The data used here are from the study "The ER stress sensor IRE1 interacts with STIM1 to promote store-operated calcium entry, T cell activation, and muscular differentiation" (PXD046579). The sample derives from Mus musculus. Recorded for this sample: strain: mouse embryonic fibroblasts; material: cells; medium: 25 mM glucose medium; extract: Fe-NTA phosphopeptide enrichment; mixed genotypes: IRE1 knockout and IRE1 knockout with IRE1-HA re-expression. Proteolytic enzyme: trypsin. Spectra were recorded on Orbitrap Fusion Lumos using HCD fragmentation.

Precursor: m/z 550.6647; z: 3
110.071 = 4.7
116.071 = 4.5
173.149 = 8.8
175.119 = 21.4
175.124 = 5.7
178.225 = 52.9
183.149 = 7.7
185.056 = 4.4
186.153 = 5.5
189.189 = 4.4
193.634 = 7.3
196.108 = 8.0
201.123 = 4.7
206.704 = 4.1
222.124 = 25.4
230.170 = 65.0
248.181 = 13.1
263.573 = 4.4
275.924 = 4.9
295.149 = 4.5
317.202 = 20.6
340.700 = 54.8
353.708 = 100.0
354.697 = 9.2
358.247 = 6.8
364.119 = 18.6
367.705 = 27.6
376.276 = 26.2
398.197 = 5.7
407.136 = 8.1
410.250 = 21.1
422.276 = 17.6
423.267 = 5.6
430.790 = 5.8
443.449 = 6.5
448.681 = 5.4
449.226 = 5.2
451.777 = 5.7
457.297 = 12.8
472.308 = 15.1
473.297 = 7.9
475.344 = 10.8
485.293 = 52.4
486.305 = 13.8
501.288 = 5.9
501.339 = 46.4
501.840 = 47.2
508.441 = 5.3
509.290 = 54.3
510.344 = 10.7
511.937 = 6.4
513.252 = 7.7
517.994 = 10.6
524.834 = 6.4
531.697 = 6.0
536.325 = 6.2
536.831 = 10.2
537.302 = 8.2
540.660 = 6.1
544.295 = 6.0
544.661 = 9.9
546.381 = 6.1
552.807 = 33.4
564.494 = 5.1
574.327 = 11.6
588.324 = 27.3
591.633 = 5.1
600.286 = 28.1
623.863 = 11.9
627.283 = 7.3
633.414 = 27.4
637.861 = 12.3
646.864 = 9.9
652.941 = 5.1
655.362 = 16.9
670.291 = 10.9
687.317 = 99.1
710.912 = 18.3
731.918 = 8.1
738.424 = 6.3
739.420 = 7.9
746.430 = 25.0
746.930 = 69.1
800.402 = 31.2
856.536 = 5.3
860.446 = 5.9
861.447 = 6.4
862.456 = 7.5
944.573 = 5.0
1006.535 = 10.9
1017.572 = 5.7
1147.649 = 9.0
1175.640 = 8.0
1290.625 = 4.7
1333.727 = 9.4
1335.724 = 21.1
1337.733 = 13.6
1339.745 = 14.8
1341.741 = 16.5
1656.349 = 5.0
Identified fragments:
- 376.276: y1+
- 475.344: y2+
- 546.381: y3+
- 633.414: y4+
- 1006.535: y9+
- 423.267: b5++
- 451.777: b6++
- 1017.572: b7+
- 509.290: b7++
- 552.807: b8++
- 1175.640: b9+
- 588.324: b9++
- 637.861: b10++
- 544.295: b8-NH3++
- 1147.649: a9+
- 544.661: prec-H2O+++
- 230.170: whole tag
Top candidate: [+229.1629]-GK[+229.1629]GGSGDSAVK[+229.1629]
Certainty: almost certain
Theoretical neutral mass: 1648.9717 Da; Precursor mass error: +0.4 ppm; Cleavages seen: 7 of 10; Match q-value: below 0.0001; Precursor neutral mass: 1648.972 Da